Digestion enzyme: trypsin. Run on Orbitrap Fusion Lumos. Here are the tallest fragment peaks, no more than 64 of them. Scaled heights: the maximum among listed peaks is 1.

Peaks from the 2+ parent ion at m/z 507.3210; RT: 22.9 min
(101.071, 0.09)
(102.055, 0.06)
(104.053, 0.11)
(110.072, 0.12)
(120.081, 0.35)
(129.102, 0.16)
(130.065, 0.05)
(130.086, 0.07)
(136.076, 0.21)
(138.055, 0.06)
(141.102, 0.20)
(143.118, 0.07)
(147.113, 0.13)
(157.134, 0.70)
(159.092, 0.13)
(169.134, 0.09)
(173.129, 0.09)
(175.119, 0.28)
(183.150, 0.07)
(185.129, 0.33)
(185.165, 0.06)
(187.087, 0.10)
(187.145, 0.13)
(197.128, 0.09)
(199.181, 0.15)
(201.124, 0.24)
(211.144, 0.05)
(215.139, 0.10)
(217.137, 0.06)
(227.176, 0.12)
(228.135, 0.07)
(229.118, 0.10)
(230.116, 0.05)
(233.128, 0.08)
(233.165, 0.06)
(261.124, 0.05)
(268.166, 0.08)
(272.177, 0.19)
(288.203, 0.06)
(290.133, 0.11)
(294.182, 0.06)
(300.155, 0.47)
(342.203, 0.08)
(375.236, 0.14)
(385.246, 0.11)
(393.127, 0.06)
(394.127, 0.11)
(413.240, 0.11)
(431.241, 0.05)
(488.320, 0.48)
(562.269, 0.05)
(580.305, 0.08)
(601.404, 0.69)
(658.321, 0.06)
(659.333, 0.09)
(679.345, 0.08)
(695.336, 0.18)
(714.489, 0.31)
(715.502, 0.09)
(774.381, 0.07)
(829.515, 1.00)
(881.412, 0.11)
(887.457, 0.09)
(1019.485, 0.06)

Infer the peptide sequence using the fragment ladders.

The neutral mass calculated from the precursor m/z 507.3210 and charge 2+ is 1012.627 Da.

Start at 19.018 (water plus a proton) and follow the y series from the C-terminus:
y1 175.119: +156.101 = R
y2 288.203: +113.084 = L/I
y3 375.236: +87.033 = S
y4 488.320: +113.084 = L/I
y5 601.404: +113.084 = L/I
y6 714.489: +113.085 = L/I
y7 829.515: +115.026 = D
End of the y ladder to MH+: 184.12 = possibly A + L/I

b series, reading in from the N-terminus, initial value a proton (1.007):
b2 185.129: +184.122 = possibly A + L/I
b3 300.155: +115.026 = D
b4 413.240: +113.085 = L/I

Result: (184.122 Da)DLLLSLR, incomplete where a mass is shown. Each L may be isoleucine.

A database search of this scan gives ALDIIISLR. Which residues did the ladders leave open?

The gap of 184.122 is AL, calculated 184.121.
The peptide's calculated mass is 1012.628 Da.

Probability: 99%
Matched peaks:
  157.134 a2
  173.129 internal IS-CO
  175.119 y1
  185.129 b2
  199.181 internal II-CO
  201.124 internal IS
  227.176 internal II
  229.118 internal LD
  288.203 y2
  300.155 b3
  342.203 internal LDI
  375.236 y3
  385.246 a4
  413.240 b4
  488.320 y4
  601.404 y5
  714.489 y6
  829.515 y7